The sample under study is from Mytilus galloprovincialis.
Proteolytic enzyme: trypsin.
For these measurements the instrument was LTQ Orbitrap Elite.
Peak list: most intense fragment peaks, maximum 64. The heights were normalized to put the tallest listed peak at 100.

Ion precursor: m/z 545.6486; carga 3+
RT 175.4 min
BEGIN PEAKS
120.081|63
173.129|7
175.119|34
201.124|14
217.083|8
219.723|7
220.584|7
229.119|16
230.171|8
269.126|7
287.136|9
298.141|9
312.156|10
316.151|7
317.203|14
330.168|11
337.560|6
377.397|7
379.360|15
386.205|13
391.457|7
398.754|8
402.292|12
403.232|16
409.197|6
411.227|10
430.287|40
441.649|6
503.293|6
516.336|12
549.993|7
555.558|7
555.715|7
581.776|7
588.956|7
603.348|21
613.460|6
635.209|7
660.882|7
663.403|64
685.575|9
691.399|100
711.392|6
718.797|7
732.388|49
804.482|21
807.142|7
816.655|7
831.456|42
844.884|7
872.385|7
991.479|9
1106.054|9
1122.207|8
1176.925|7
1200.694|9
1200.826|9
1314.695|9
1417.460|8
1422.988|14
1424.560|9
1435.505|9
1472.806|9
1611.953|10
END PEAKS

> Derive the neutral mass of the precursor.
Applying (m/z − 1.00728) × 3 yields 1633.924 Da.

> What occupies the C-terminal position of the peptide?
R (arginine).

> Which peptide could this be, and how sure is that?
[TMT6plex]-SLNFLVESIVER
Conf.: very strong

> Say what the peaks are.
imm. F	120.081
internal-SI-CO	173.129
y1	175.119
internal-SI	201.124
internal-ES	217.083
internal-VE	229.119
tag ion	230.171
y2-NH3	287.136
internal-VES-H2O	298.141
internal-ESI-H2O	312.156
internal-VES	316.151
b1	317.203
internal-ESI	330.168
y3-NH3	386.205
a2	402.292
y3	403.232
b2	430.287
a3	516.336
y5	603.348
a4	663.403
b4	691.399
y6	732.388
b5	804.482
y7	831.456

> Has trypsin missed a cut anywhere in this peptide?
No missed cleavages.